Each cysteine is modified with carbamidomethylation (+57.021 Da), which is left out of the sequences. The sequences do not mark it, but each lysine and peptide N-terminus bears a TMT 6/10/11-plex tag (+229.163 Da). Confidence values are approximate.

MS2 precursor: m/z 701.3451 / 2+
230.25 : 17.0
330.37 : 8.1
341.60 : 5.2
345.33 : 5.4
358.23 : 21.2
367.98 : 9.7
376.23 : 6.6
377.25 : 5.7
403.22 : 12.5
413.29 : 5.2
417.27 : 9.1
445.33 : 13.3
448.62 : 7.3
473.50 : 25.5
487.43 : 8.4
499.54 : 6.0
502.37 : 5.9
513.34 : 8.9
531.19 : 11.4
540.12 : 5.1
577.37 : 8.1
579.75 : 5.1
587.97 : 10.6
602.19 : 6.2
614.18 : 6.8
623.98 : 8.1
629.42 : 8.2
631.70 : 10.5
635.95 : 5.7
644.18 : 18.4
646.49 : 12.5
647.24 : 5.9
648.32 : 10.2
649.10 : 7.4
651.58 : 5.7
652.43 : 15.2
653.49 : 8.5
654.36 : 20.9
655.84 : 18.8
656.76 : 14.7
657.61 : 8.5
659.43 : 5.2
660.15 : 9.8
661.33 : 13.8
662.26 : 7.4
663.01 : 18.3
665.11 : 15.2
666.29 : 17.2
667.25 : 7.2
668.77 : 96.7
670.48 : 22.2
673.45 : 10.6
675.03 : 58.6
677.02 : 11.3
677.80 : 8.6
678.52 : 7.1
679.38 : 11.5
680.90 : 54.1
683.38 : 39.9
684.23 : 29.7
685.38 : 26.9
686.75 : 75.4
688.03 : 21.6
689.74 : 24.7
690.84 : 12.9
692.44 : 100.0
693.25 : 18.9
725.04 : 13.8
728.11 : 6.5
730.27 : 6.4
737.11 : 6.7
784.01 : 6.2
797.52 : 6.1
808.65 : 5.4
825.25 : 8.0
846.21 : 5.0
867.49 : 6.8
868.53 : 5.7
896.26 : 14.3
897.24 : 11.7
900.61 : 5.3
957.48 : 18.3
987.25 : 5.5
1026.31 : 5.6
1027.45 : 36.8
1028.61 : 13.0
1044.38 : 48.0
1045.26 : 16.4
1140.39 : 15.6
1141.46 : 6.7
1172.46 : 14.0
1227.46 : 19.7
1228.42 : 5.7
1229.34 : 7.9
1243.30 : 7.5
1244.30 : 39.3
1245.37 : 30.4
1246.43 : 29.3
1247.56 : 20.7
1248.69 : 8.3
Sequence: QSGYCAMISR (prob. 0.99)
Calculated mass: 1400.6743 Da | Mass error: +0.9 ppm | Intensity explained: 25% | Bond coverage: 9 of 9 | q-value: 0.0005 | Measured neutral mass: 1400.676 Da | Order not fixed by the main ion series: none
Assignments: 330.37 [a1] | 358.23 [b1] | 417.27 [a2] | 445.33 [b2] | 502.37 [b3] | 577.37 [y5] | 648.32 [b4-NH3] | 665.11 [b4] | 692.44 [parent-H2O^2] | 825.25 [b5] | 896.26 [b6] | 957.48 [y8] | 1026.31 [y9-H2O] | 1027.45 [b7] | 1028.61 [b7 isotope] | 1044.38 [y9] | 1045.26 [y9 isotope] | 1140.39 [b8] | 1141.46 [b8 isotope] | 1227.46 [b9] | 1228.42 [b9 isotope]

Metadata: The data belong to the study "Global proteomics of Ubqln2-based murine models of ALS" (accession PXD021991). The study covers Homo sapiens and Mus musculus. Recorded for this sample: material: hippocampus; tmt channels: Ubqln2 knockout and wild type littermates mixed; method: TMT10-plex SPS-MS3, Orbitrap Fusion; fraction: 4. Peptides were generated by digestion with trypsin. These are CID spectra. Expect fragment mass errors of up to 0.5 m/z.